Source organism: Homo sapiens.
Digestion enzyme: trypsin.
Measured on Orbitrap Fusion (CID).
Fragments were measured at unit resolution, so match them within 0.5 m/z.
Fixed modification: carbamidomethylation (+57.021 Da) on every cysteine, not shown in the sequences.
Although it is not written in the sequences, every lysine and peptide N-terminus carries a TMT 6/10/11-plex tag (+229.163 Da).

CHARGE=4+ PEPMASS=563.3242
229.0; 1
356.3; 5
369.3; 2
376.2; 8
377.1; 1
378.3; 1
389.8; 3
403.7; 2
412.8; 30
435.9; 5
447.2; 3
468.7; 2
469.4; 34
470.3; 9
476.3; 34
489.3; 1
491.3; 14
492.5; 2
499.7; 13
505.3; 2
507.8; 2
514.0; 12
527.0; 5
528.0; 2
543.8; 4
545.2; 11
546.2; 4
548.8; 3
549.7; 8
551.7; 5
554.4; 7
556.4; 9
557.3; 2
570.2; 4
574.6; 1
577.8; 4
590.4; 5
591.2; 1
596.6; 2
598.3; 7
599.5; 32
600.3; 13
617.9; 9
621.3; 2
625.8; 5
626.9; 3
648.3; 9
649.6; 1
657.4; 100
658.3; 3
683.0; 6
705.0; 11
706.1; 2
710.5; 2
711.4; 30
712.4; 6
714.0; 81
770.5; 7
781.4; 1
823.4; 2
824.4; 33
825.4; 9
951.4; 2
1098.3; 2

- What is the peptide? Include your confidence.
  PVGDLLIDSLQDHIEK 0.85 / PVGDLLIDSLQDHLEK 0.15
Leucine and isoleucine cannot be told apart here.

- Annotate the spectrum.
  657.4 (y9²⁺); 714.0 (y10²⁺); 469.4 (b7²⁺); 476.3 (y10³⁺); 824.4 (b6); 599.5 (y8²⁺); 412.8 (b6²⁺); 711.4 (b5); 499.7 (y6²⁺); 514.0 (y11³⁺); 705.0 (y10-H2O²⁺); 617.9 (b10-H2O²⁺); 556.4 (y7²⁺); 825.4 (b6 M+1); 648.3 (y9-H2O²⁺); 376.2 (y1); 770.5 (y11²⁺); 598.3 (b4); 712.4 (b5 M+1); 435.9 (y5²⁺); 505.3 (y2); 377.1 (y1 M+1)

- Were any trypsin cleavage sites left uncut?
  There are none.

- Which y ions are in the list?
  y1, y2, y5, y6, y7, y8, y9, y10 and y11.

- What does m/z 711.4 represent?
  m/z 711.4 represents b5, namely the first 5 residues (PVGDL), charge 1+.

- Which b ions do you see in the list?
  b4, b5, b6 and b7.